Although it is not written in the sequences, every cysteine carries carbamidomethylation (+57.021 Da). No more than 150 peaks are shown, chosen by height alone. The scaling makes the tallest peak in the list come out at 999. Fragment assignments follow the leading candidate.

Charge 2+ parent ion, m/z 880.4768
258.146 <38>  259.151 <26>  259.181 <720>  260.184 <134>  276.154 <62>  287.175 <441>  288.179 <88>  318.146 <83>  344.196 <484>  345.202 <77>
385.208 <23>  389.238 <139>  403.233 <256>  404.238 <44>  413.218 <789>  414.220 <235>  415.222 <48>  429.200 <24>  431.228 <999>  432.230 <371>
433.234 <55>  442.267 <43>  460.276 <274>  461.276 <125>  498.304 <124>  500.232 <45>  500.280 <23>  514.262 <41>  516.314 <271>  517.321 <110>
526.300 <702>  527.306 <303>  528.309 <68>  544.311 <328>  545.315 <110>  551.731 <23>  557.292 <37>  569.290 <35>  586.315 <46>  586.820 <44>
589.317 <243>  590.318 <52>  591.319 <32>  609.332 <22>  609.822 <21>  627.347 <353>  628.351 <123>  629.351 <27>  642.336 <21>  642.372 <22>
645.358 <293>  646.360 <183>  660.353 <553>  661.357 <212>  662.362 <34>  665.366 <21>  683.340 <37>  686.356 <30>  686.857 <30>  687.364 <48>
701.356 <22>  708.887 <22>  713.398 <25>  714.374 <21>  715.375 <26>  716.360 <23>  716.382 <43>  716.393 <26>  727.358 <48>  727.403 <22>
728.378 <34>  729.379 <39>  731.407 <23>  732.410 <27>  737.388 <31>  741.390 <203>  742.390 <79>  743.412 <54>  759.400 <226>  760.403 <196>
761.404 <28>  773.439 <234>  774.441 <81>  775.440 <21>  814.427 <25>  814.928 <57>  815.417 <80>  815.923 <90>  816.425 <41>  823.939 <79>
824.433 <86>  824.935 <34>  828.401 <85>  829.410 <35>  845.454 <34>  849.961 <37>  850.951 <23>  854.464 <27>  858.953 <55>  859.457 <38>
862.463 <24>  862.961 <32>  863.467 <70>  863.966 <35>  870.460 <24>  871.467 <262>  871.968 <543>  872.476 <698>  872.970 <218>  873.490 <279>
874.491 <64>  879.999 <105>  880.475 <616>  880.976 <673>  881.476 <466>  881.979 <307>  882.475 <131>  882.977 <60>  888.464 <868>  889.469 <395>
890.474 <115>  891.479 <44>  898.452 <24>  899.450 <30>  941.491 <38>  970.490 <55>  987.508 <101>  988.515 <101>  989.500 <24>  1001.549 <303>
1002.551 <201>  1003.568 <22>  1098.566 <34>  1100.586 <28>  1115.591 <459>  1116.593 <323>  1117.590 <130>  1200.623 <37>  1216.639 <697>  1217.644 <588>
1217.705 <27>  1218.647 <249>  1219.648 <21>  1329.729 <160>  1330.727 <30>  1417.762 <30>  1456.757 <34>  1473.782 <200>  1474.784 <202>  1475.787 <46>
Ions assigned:
276.154,y2 +EK
389.238,y3 +L
460.276,y4 +A
589.317,y5 +E
660.353,y6 +A
773.439,y7 +I
888.464,y8 +D
1001.549,y9 +I
1115.591,y10 +N
1216.639,y11 +T
1329.729,y12 +I
665.366,y12^2
708.887,y13^2 +S
1473.782,y14 +G
737.388,y14^2
287.175,b2 +[+26.0157]-LF
344.196,b3 +G
431.228,b4 +S
544.311,b5 +I
645.358,b6 +T
759.400,b7 +N
872.476,b8 +I
987.508,b9 +D
1100.586,b10 +I
258.146,y2-H2O
442.267,y4-H2O
870.460,y8-H2O
1098.566,y10-NH3
1456.757,y14-NH3
413.218,b4-H2O
526.300,b5-H2O
627.347,b6-H2O
741.390,b7-H2O
970.490,b9-NH3
259.181,a2
403.233,a4
516.314,a5
731.407,a7
871.467,prec-H2O^2
871.968,prec-NH3^2
880.475,prec^2
385.208,internal IAEA
429.200,internal DIAE
260.184,a2 iso1
288.179,b2 iso1
345.202,b3 iso1
404.238,a4 iso1
414.220,b4-H2O iso1
415.222,b4-H2O iso2
432.230,b4 iso1
433.234,b4 iso2
461.276,y4 iso1
517.321,a5 iso1
527.306,b5-H2O iso1
528.309,b5-H2O iso2
545.315,b5 iso1
590.318,y5 iso1
591.319,y5 iso2
628.351,b6-H2O iso1
629.351,b6-H2O iso2
646.360,b6 iso1
661.357,y6 iso1
662.362,y6 iso2
742.390,b7-H2O iso1
760.403,b7 iso1
761.404,b7 iso2
774.441,y7 iso1
775.440,y7 iso2
880.976,prec^2 iso1
881.476,prec^2 iso2
881.979,prec^2 iso3
889.469,y8 iso1
890.474,y8 iso2
891.479,y8 iso3
988.515,b9 iso1
1002.551,y9 iso1
1116.593,y10 iso1
1117.590,y10 iso2
1217.644,y11 iso1
1218.647,y11 iso2
1219.648,y11 iso3
1330.727,y12 iso1
1474.784,y14 iso1
1475.787,y14 iso2
Top hit: [+26.0157]-LFGSITNIDIAEALEK (prob. 90%)
Mods: an acetaldehyde adduct on the N-terminus
Calculated mass: 1758.9404 Da
Error: -0.7 ppm
Protein match: Large ribosomal subunit protein bL9 (rplI, A0A444VSQ4)
Residues: 88-103
Observed mass: 1758.939 Da

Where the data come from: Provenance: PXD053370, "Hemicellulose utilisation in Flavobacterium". Sample from Flavobacterium sp. F52. Proteolysis: trypsin. The instrument was Orbitrap Fusion.